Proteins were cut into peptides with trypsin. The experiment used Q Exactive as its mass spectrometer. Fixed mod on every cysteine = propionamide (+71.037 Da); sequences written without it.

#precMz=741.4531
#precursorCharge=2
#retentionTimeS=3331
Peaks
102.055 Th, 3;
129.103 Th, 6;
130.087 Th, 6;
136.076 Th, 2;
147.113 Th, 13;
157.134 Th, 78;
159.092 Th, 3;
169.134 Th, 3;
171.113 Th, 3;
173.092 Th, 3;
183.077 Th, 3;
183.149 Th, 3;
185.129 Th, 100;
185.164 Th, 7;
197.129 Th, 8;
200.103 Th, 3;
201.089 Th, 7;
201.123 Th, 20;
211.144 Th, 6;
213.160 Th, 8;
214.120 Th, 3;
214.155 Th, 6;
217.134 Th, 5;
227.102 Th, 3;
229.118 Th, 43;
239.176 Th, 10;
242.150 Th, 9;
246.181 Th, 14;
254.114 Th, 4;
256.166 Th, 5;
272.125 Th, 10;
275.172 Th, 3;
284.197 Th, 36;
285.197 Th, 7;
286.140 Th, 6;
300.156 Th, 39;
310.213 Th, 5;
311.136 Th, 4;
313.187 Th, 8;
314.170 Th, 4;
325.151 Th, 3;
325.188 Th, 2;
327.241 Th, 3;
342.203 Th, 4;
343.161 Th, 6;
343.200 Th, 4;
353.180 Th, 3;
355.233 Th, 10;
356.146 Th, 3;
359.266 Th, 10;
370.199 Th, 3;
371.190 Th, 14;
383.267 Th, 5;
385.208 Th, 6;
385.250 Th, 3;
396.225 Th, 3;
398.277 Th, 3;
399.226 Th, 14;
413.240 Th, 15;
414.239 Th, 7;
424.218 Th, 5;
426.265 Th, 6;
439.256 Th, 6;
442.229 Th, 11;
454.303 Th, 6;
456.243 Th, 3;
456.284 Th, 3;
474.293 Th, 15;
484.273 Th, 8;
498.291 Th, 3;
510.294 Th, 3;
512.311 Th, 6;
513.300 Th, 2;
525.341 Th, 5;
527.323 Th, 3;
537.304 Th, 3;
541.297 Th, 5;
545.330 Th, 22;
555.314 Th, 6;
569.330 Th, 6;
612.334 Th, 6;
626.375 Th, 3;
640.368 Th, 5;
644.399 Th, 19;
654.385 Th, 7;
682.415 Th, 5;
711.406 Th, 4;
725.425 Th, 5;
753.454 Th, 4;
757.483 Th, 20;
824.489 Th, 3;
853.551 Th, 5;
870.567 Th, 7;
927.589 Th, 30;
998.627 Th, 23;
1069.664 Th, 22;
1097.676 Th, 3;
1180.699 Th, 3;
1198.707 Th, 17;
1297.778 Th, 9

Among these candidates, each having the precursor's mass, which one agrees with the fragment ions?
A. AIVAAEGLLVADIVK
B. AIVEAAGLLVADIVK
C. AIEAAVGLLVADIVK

Best fit: B
The b and y ions that match come to 18 for A, 20 for B and 18 for C.

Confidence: very high
Interpreted peaks: Imm-E 102.055 | y1-H2O 129.103 | y1-NH3 130.087 | y1 147.113 | a2 157.134 | int GL 171.113 | int EA-CO 173.092 | int EA-H2O 183.077 | b2 185.129 | int IV-CO 185.164 | int AAG 200.103 | int EA 201.089 | int VE-CO 201.123 | int IV 213.160 | int VE 229.118 | int AGL 242.150 | y2 246.181 | int EAA-H2O 254.114 | int EAA 272.125 | b3 284.197 | int VAD 286.140 | int VEA 300.156 | int AAGL 313.187 | int IVE 342.203 | int AGLL 355.233 | y3 359.266 | int GLLV 383.267 | int LVAD 399.226 | b4 413.240 | y4-H2O 456.284 | y4 474.293 | b5 484.273 | y5-H2O 527.323 | b6-H2O 537.304 | y5 545.330 | b6 555.314 | b7 612.334 | y6 644.399 | b8 725.425 | y7 757.483 | y8 870.567 | y9 927.589 | y10 998.627 | y11 1069.664 | y12-H2O 1180.699 | y12 1198.707 | y13 1297.778